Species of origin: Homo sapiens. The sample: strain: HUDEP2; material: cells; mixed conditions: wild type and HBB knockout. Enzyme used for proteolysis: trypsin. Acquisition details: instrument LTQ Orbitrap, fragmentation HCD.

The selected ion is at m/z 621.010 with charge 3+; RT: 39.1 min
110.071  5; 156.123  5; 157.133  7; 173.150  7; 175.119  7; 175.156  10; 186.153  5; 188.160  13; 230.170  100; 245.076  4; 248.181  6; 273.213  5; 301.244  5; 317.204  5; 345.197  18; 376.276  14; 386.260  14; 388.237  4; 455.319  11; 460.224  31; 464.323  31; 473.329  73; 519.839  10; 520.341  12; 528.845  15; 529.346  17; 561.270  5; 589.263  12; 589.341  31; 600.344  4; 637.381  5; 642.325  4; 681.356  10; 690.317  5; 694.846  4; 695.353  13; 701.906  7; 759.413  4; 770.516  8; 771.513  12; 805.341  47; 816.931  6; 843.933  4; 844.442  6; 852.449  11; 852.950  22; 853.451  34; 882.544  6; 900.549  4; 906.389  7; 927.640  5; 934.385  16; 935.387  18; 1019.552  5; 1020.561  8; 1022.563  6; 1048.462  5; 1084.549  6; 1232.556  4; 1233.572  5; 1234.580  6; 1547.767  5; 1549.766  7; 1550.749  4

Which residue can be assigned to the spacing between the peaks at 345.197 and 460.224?
The interval measures 115.027 and matches aspartate (D), residue mass 115.027.

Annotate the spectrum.
230.170 = intact tag | 473.329 = y2 | 805.341 = b5 | 460.224 = b2 | 464.323 = y4(2+) | 935.387 = b6 M+1 | 345.197 = b1 | 529.346 = y5(2+) M+1 | 934.385 = b6 | 528.845 = y5(2+) | 376.276 = y1 | 589.263 = b3 | 520.341 = y5-H2O(2+) M+1 | 455.319 = y2-H2O | 519.839 = y5-H2O(2+) | 906.389 = a6 | 317.204 = a1 | 561.270 = a3 | 690.317 = b4 | 927.640 = y4 | 694.846 = b8(2+)

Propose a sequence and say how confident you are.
{"[TMT6plex]-DDETDEPK[TMT6plex]PK[TMT6plex]": 0.99}

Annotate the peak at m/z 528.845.
The ion at m/z 528.845 is y5(2+), corresponding to the last 5 residues (EPKPK), charge 2+.

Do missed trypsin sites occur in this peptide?
None.

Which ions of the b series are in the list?
b1, b2, b3, b4, b5, b6 and b8.

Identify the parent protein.
Cell division cycle and apoptosis regulator protein 1 (CCAR1, Q8IX12), residues 819 to 828.